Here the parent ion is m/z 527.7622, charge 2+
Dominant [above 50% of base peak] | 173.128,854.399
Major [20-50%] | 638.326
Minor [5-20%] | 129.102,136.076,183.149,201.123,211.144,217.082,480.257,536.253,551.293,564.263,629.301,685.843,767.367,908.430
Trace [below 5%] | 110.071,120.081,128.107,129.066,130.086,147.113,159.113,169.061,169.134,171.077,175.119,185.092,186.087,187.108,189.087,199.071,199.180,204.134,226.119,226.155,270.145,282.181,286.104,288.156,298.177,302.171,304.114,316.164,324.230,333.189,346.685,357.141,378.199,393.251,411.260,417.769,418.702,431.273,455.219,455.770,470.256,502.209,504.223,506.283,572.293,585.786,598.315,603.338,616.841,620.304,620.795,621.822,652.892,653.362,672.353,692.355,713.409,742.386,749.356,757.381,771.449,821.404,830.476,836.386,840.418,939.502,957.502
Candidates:
1) SISESAFSAR (99%)
PTMs: none | Explained intensity: 61% | Backbone bonds with an ion: 7 of 9 | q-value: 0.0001 | Source protein: Glypican-4 (GPC4, O75487) | Protein positions: 355-364 | Protein's organism: Homo sapiens | Measured neutral mass: 1053.510 Da | Stretches of unproven order: S1-I2, S8-A9
Fragment ions:
854.399  y8
173.128  a2
638.326  y6
201.123  b2
767.367  y7
551.293  y5
480.257  y4
217.082  int(SE)
175.119  y1
189.087  int(SE-CO)
836.386  y8-H2O
288.156  b3
333.189  y3
304.114  int(SES)
270.145  b3-H2O
418.702  y8-H2O(2+)
749.356  y7-H2O
316.164  y3-NH3
199.071  int(SE-H2O)
286.104  int(SES-H2O)
120.081  immonium F

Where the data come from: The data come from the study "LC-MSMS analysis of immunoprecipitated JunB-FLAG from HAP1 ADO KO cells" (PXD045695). Species: Homo sapiens. Sample conditions: strain: HAP1; material: cells; genotype: ADO knockout, transfected with JUNB-FLAG plasmid; health: chronic myelogenous leukemia derived cell line; treatment: non-targeting control siRNA; dose: 25 nM siRNA; medium: IMDM; extract: JUNB-FLAG immunoprecipitation (Flag-Trap), Arg-C digest. The spectra come from Orbitrap Eclipse, and fragmentation was by HCD.